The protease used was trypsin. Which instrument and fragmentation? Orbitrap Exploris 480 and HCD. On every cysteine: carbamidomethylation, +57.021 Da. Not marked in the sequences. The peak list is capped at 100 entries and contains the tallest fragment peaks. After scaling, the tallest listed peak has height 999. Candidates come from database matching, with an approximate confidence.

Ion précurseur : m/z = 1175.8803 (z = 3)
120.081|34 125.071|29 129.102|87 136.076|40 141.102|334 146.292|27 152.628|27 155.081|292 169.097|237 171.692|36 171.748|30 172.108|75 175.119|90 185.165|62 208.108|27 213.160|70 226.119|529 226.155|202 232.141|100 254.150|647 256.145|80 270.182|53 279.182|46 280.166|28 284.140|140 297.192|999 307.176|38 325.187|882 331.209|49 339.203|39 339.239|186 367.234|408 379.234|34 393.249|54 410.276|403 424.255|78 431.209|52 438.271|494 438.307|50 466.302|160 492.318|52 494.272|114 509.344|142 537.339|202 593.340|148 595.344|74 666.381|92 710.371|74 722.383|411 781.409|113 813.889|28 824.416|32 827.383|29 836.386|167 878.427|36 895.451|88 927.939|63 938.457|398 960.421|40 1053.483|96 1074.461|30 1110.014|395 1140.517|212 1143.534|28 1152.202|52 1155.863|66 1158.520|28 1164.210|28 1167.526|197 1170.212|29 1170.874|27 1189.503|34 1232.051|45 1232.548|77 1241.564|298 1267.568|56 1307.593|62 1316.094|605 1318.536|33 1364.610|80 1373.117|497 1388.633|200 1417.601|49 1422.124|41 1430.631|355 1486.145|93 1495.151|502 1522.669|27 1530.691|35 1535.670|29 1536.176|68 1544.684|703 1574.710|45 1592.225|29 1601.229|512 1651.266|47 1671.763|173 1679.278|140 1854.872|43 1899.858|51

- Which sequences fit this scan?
  APGVIVEDNPAEDRYPMPWFTSDTDEVYVGR - 99%

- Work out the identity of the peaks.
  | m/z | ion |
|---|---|
| 175.119 | y(1) |
| 232.141 | y(2) |
| 331.209 | y(3) |
| 494.272 | y(4) |
| 593.340 | y(5) |
| 722.383 | y(6) |
| 938.457 | y(8) |
| 1053.483 | y(9) |
| 1140.517 | y(10) |
| 1241.564 | y(11) |
| 1388.633 | y(12) |
| 1574.710 | y(13) |
| 1671.763 | y(14) |
| 836.386 | y(14)²⁺ |
| 1899.858 | y(16) |
| 1110.014 | y(18)²⁺ |
| 1167.526 | y(19)²⁺ |
| 1232.051 | y(20)²⁺ |
| 1267.568 | y(21)²⁺ |
| 1316.094 | y(22)²⁺ |
| 1373.117 | y(23)²⁺ |
| 1430.631 | y(24)²⁺ |
| 1495.151 | y(25)²⁺ |
| 1544.684 | y(26)²⁺ |
| 1601.229 | y(27)²⁺ |
| 1679.278 | y(29)²⁺ |
| 1152.202 | y(30)³⁺ |
| 169.097 | b(2) |
| 226.119 | b(3) |
| 325.187 | b(4) |
| 438.271 | b(5) |
| 537.339 | b(6) |
| 666.381 | b(7) |
| 781.409 | b(8) |
| 895.451 | b(9) |
| 813.889 | b(15)²⁺ |
| 1854.872 | b(17) |
| 927.939 | b(17)²⁺ |
| 827.383 | y(14)-H2O²⁺ |
| 1158.520 | y(19)-H2O²⁺ |
| 1364.610 | y(23)-NH3²⁺ |
| 1422.124 | y(24)-NH3²⁺ |
| 1486.145 | y(25)-H2O²⁺ |
| 1535.670 | y(26)-H2O²⁺ |
| 1536.176 | y(26)-NH3²⁺ |
| 1592.225 | y(27)-H2O²⁺ |
| 208.108 | b(3)-H2O |
| 307.176 | b(4)-H2O |
| 878.427 | b(9)-NH3 |
| 141.102 | a(2) |
| 297.192 | a(4) |
| 410.276 | a(5) |
| 509.344 | a(6) |
| 1170.212 | p-NH3³⁺ |
| 155.081 | internal PG |
| 185.165 | internal VI-CO |
| 213.160 | internal VI |
| 254.150 | internal PGV |
| 256.145 | internal PW-CO |
| 270.182 | internal GVI |
| 284.140 | internal PW |
| 367.234 | internal PGVI |
| 431.209 | internal PWF |
| 466.302 | internal PGVIV |
| 595.344 | internal PGVIVE |
| 120.081 | Imm-F |
| 136.076 | Imm-Y |
| 1232.548 | y(20)²⁺+i |